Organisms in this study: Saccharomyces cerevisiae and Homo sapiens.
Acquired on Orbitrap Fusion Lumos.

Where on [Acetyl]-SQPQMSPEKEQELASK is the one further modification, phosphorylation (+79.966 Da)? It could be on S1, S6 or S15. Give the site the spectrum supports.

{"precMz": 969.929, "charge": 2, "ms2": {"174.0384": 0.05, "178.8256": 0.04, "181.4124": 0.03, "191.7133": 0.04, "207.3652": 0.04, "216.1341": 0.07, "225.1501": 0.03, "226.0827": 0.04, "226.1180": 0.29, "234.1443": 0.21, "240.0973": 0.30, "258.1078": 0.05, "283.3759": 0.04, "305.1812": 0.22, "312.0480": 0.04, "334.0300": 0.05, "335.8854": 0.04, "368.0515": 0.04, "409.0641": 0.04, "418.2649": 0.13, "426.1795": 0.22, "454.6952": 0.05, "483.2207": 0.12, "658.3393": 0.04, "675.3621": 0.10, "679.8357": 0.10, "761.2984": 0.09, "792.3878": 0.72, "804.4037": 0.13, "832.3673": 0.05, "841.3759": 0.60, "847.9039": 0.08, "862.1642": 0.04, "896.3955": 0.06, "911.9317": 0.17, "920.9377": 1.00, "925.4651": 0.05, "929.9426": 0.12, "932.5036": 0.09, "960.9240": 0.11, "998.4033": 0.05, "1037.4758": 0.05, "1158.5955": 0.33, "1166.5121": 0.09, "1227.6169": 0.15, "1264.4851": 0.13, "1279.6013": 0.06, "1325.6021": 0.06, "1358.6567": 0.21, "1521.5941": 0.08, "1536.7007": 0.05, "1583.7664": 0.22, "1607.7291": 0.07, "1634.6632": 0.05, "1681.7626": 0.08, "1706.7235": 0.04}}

Placement on S6 fits b4 at 483.2207, y14^2 at 841.3759 and y14 at 1681.7626; placement on S1 does not. On the basis of y2 at 234.1443, y3 at 305.1812 and y10 at 1158.5955, the site that fits is S6, not S15. The modification is assigned to S6: [Acetyl]-SQPQMS[Phospho]PEKEQELASK.

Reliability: 99%
Peak assignments: 234.1443 is y2; 305.1812 is y3; 418.2649 is y4; 675.3621 is y6; 804.4037 is y7; 932.5036 is y8; 1158.5955 is y10; 1325.6021 is y11; 1681.7626 is y14; 841.3759 is y14^2; 258.1078 is b2; 483.2207 is b4; 1264.4851 is b10; 1521.5941 is b12; 761.2984 is b12^2; 1634.6632 is b13; 216.1341 is y2-H2O; 658.3393 is y6-NH3; 1227.6169 is y11-H3PO4; 1358.6567 is y12-H3PO4; 679.8357 is y12-H3PO4^2; 1583.7664 is y14-H3PO4; 792.3878 is y14-H3PO4^2; 832.3673 is y14-H2O^2; 896.3955 is y15-H2O^2; 240.0973 is b2-H2O; 1037.4758 is b9-H3PO4; 1166.5121 is b10-H3PO4; 1536.7007 is b13-H3PO4; 1607.7291 is b14-H3PO4; 920.9377 is precursor-H3PO4^2; 960.9240 is precursor-H2O^2; 226.1180 is int QP